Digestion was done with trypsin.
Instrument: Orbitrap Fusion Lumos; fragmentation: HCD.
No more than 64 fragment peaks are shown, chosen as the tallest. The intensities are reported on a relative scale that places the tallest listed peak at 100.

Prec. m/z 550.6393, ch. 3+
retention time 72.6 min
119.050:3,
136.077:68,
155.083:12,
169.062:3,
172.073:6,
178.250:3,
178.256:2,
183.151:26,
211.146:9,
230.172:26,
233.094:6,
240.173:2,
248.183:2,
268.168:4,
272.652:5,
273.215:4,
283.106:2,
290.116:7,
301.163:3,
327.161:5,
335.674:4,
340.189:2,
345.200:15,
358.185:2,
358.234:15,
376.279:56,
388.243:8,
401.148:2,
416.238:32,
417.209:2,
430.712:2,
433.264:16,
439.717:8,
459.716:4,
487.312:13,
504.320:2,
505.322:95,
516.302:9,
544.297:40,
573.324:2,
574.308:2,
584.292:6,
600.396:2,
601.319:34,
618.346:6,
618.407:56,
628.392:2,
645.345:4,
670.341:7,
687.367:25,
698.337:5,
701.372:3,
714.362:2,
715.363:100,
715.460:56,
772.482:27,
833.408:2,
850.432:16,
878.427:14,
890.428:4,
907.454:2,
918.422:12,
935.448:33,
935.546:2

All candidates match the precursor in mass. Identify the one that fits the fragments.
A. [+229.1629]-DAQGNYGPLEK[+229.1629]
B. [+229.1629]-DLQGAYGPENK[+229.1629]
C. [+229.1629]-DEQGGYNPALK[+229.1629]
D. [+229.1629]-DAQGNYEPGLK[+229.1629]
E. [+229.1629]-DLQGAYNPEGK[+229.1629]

Candidate A. Count of matched b and y ions: 14 for A, 2 for B, 2 for C, 9 for D and 2 for E.

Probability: 99%
Ions assigned:
715.363 b5
505.322 y2
136.077 imm Y
376.279 y1
618.407 y3
715.460 y4
544.297 b3
601.319 b4
935.448 b7
416.238 b2
772.482 y5
230.172 tag ion
183.151 PL-CO internal
687.367 a5
850.432 a6
345.200 b1
358.234 y4^2+
878.427 b6
487.312 y2-H2O
155.083 GP internal
918.422 b7-NH3
516.302 a3
211.146 PL internal
388.243 a2
584.292 b4-NH3
172.073 GN internal
698.337 b5-NH3
268.168 GPL internal
340.189 PLE internal
600.396 y3-H2O
573.324 a4
935.546 y6
907.454 a7